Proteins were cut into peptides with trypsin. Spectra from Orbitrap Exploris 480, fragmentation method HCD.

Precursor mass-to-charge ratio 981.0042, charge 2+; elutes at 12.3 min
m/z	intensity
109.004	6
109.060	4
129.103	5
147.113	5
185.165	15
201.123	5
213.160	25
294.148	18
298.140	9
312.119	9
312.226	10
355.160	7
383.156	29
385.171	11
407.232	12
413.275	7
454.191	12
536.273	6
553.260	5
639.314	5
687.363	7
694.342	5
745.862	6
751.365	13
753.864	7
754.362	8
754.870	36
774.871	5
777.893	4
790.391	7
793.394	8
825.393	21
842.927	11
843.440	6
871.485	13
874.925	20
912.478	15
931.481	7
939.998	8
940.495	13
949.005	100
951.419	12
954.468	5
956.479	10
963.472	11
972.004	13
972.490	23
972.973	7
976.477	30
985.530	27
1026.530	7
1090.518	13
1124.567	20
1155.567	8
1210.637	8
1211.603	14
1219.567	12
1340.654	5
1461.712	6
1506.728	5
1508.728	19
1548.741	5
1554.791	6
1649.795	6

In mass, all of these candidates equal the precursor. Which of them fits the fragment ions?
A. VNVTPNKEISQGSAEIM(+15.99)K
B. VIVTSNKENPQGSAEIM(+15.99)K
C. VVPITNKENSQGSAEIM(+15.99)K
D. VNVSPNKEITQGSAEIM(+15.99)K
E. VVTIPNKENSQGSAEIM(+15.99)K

The answer is B.

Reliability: firm, 99%
Peak labels: [(129.103, "y1-H2O"), (147.113, "y1"), (185.165, "a2"), (201.123, "internal VT"), (213.160, "b2"), (294.148, "y2"), (312.226, "b3"), (407.232, "y3"), (413.275, "b4"), (536.273, "y4"), (687.363, "y7-CH4SO"), (694.342, "y6"), (751.365, "y7"), (774.871, "y14^2"), (777.893, "b15^2"), (793.394, "y15-CH4SO^2"), (825.393, "y15^2"), (842.927, "y16-CH4SO^2"), (871.485, "b8"), (874.925, "y16^2"), (912.478, "y9-CH4SO"), (931.481, "y17^2"), (949.005, "prec-CH4SO^2"), (972.004, "prec-H2O^2"), (972.490, "prec-NH3^2"), (976.477, "y9"), (985.530, "b9"), (1090.518, "y10"), (1155.567, "y11-CH4SO"), (1210.637, "b11"), (1219.567, "y11"), (1461.712, "y13"), (1548.741, "y14"), (1554.791, "b15"), (1649.795, "y15")]